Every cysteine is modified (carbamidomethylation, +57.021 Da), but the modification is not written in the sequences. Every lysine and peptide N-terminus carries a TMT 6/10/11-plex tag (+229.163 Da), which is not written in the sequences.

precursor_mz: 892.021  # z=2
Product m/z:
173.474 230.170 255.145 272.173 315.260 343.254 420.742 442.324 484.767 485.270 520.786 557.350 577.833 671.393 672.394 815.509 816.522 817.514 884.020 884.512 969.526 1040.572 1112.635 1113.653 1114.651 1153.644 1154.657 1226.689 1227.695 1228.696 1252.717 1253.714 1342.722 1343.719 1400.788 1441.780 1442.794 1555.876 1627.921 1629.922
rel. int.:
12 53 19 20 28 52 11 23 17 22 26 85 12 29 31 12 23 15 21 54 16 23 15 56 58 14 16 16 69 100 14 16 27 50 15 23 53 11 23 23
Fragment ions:
272.173	y2 +PR
815.509	y7
1112.635	y10 +PAE
1226.689	y11 +N
343.254	b1 +L
442.324	b2 +V
557.350	b3 +D
671.393	b4 +N
255.145	y2-NH3
315.260	a1
230.170	intact tag
Candidate: LVDNPAEALVFLPR
Confidence in the match: good
Next best: none
Modified residues: only the fixed ones
Chemical formula: C80[13C]4H136N19[15N]O22
Matched intensity: 29%
Bond coverage: 6 of 13
From protein: Elongation factor 3 (CHLRE_04g222700v5, A8ISZ1)
Protein positions: 288-301
Observed mass: 1782.027 Da
Order taken from the database: P5-E7, A8-L12, P13-R14

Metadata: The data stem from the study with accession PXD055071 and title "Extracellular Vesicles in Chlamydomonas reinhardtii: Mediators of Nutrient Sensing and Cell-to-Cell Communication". Source species: Chlamydomonas reinhardtii. Conditions of this sample: material: extracellular vesicles from culture medium. The proteins underwent trypsin digestion. Precursors were fragmented using HCD; instrument: Orbitrap Fusion.